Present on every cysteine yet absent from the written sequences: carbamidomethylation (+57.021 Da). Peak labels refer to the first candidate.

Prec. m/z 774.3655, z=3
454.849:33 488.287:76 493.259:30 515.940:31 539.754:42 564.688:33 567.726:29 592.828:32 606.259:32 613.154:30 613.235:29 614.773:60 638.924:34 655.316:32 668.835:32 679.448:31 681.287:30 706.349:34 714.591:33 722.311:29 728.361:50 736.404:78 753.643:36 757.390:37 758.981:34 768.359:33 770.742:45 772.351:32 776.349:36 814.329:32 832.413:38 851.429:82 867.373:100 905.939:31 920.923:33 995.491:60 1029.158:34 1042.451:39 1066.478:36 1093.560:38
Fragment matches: 488.287 [y4+] | 736.404 [y6+ +FT] | 851.429 [y7+ +D] | 1093.560 [y9+ +EI] | 867.373 [b8+] | 614.773 [b11++ +PTY] | 768.359 [prec-H2O+++]
Candidates, best first:
1. YHPEGPEGPTYEIDFTPPFK, highly likely, 90%
PTMs: none
Chemical formula: C110H149N23O33
Precursor error: +2.5 ppm
Share of listed intensity explained: 29%
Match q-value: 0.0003
Order not fixed by the main ion series: Y1-G8, P9-Y11, E12-I13, F15-T16, P17-K20

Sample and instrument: Digestion of the proteins employed trypsin. Acquired on timsTOF Pro.